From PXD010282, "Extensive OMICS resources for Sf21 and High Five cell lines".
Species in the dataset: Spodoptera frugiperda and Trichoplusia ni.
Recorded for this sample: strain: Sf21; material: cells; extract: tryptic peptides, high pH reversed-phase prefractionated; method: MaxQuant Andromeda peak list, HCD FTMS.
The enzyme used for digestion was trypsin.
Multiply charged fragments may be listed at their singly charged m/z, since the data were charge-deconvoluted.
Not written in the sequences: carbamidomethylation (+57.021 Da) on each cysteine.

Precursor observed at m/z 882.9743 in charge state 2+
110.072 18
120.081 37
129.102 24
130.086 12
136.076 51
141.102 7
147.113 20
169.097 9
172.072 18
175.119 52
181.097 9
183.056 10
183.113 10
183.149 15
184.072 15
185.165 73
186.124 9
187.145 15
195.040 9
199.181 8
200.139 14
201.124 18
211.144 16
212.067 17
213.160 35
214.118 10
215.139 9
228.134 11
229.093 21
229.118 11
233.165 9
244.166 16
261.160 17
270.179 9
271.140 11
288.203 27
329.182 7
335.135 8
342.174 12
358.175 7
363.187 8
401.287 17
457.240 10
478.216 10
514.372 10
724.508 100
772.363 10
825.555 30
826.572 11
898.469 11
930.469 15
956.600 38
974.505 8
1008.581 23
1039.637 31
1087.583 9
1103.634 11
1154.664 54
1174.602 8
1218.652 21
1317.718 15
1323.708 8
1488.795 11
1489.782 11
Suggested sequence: IVGNYDM(ox)MTPILIIR, 0.98
Formula: C79H133N19O22S2; Theoretical neutral mass: 1763.9314 Da; Mass error: +1.5 ppm; Explained intensity: 55%; Backbone bonds with an ion: 11 of 14; Stretches of unproven order: I1-V2, N4-Y5, P10-I11
Fragment ions: 136.076 -> imm Y | 172.072 -> int GN | 175.119 -> y(1)+ | 183.149 -> int PI-CO | 185.165 -> a(2)+ | 211.144 -> int PI | 213.160 -> b(2)+ | 270.179 -> b(3)+ | 271.140 -> int VGN | 288.203 -> y(2)+ | 335.135 -> int GNY | 401.287 -> y(3)+ | 514.372 -> y(4)+ | 724.508 -> y(6)+ | 825.555 -> y(7)+ | 956.600 -> y(8)+ | 1039.637 -> y(9)-CH4SO+ | 1103.634 -> y(9)+ | 1154.664 -> y(10)-CH4SO+ | 1218.652 -> y(10)+ | 1317.718 -> y(11)-CH4SO+ | 1488.795 -> y(13)-CH4SO+